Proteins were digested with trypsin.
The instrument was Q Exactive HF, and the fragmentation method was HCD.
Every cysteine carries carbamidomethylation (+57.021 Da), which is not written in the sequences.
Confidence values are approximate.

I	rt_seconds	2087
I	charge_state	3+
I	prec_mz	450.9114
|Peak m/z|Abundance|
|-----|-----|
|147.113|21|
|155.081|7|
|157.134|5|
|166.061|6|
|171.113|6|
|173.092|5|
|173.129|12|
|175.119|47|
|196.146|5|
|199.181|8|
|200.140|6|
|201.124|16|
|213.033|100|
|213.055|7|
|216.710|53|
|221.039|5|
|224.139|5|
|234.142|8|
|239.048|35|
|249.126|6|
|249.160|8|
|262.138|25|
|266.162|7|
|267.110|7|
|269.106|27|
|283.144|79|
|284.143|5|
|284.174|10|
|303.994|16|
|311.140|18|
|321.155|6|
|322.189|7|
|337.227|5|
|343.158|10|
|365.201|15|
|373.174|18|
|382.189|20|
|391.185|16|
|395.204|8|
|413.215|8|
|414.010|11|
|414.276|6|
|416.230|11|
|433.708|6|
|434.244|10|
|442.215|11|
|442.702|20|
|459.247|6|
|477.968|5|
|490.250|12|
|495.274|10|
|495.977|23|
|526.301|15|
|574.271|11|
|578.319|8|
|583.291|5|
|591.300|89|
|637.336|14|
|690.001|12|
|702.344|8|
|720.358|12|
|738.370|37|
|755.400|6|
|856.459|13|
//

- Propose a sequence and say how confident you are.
  MHIITTQIEHK (0.99)

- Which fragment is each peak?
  [(738.37, "y6-NH3"), (269.11, "b2"), (147.11, "y1"), (382.19, "b3"), (526.30, "y4"), (637.34, "y5-NH3"), (856.46, "y7"), (284.17, "y2"), (495.27, "b4"), (578.32, "b5-H2O"), (395.20, "y3-H2O"), (413.22, "y3"), (266.16, "y2-H2O"), (755.40, "y6")]

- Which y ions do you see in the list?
  y1, y2, y3, y4, y6 and y7.